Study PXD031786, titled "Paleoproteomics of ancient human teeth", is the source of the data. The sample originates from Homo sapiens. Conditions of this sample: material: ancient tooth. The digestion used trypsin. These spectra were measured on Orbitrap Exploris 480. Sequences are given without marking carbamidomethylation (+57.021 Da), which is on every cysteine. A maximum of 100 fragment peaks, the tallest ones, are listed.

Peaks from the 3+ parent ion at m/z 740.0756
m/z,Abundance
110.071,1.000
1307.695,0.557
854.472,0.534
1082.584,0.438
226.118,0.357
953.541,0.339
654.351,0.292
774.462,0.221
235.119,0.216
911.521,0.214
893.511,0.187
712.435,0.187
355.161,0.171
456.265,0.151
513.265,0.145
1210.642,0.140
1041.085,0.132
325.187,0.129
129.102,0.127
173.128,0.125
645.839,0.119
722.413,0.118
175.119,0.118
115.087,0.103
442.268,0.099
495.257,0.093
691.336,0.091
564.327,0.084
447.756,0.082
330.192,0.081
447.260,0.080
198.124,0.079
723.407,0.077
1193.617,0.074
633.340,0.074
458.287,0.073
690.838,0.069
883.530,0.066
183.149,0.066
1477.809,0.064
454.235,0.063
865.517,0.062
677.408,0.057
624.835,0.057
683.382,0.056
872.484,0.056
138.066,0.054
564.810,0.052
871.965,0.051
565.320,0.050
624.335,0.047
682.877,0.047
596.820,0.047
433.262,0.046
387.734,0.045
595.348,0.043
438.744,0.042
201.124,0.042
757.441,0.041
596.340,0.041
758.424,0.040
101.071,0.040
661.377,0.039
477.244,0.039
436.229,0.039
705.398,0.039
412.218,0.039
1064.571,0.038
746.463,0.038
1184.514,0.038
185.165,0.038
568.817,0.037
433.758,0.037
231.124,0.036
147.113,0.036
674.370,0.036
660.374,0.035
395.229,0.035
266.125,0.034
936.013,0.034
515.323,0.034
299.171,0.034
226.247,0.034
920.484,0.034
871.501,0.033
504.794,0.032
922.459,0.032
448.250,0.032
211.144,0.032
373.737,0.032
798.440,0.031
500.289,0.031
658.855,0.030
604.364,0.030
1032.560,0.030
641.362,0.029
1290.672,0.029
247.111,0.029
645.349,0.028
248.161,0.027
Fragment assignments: none
Match: unassigned
Measured neutral mass: 2217.205 Da